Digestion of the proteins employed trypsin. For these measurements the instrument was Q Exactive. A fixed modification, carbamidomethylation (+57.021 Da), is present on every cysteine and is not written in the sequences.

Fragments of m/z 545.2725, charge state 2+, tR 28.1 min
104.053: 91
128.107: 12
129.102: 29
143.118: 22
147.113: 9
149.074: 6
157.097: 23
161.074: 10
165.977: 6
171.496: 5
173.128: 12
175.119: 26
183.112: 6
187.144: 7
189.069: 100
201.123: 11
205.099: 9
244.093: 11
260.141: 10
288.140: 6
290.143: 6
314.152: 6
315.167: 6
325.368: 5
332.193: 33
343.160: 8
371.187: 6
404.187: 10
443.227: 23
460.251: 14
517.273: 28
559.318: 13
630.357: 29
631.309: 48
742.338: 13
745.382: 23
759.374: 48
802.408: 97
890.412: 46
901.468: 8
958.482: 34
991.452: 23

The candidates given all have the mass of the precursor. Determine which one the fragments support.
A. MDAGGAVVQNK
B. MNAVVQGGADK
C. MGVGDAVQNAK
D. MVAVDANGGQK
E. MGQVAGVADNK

C, which is MGVGDAVQNAK. Matches among the b and y ions: 2 for A, 3 for B, 11 for C, 3 for D and 4 for E.

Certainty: 99%
Assigned peaks:
- b2+, 189.07
- y8+, 802.41
- immonium M, 104.05
- y10+, 958.48
- y3+, 332.19
- y6+, 630.36
- y1-H2O+, 129.10
- y7+, 745.38
- internal GV, 157.10
- y4-NH3+, 443.23
- y4+, 460.25
- y5+, 559.32
- y2-NH3+, 201.12
- internal GDA, 244.09
- a2+, 161.07
- a3+, 260.14
- y1+, 147.11
- internal VGDA, 343.16
- y9+, 901.47
- b3+, 288.14
- y3-NH3+, 315.17